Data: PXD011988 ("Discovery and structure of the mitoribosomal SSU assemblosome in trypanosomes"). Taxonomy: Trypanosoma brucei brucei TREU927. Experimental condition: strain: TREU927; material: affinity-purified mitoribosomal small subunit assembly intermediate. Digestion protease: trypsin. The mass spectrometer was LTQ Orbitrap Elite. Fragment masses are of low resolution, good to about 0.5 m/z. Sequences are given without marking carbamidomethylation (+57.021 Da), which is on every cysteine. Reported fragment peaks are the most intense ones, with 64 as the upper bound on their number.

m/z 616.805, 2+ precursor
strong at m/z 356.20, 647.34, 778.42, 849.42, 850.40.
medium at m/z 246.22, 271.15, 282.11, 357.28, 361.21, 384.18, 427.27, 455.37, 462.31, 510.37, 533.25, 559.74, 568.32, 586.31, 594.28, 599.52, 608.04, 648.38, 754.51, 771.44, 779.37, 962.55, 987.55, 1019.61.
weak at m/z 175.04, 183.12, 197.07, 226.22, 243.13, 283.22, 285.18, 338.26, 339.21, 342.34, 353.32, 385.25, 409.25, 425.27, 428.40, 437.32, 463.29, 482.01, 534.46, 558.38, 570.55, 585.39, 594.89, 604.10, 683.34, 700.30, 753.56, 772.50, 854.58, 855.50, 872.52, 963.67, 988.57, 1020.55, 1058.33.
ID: GGVGIAMNATDAR, probability 99%
PTMs: none
Elemental formula: C49H85N17O18S
Intensity explained: 85%
Cleavages seen: 10 of 12
Source protein: RNA editing associated helicase 2 (REH2, Q581T1)
Residues whose order the peaks leave open: G1-V3
Interpreted peaks:
m/z 175.04: y1
m/z 243.13: a4
m/z 246.22: y2
m/z 271.15: b4
m/z 356.20: a5
m/z 361.21: y3
m/z 384.18: b5
m/z 385.25: b5 iso1
m/z 425.27: y8(2+)
m/z 427.27: a6
m/z 437.32: b6-18
m/z 455.37: b6
m/z 462.31: y4
m/z 463.29: y4 iso1
m/z 510.37: y10(2+)
m/z 533.25: y5
m/z 558.38: a7
m/z 568.32: b7-18
m/z 586.31: b7
m/z 608.04: prec-18(2+)
m/z 647.34: y6
m/z 648.38: y6 iso1
m/z 683.34: b8-17
m/z 700.30: b8
m/z 753.56: b9-18
m/z 771.44: b9
m/z 772.50: b9 iso1
m/z 778.42: y7
m/z 779.37: y7 iso1
m/z 849.42: y8
m/z 850.40: y8 iso1
m/z 854.58: b10-18
m/z 872.52: b10
m/z 962.55: y9
m/z 963.67: y9 iso1
m/z 987.55: b11
m/z 988.57: b11 iso1
m/z 1019.61: y10
m/z 1020.55: y10 iso1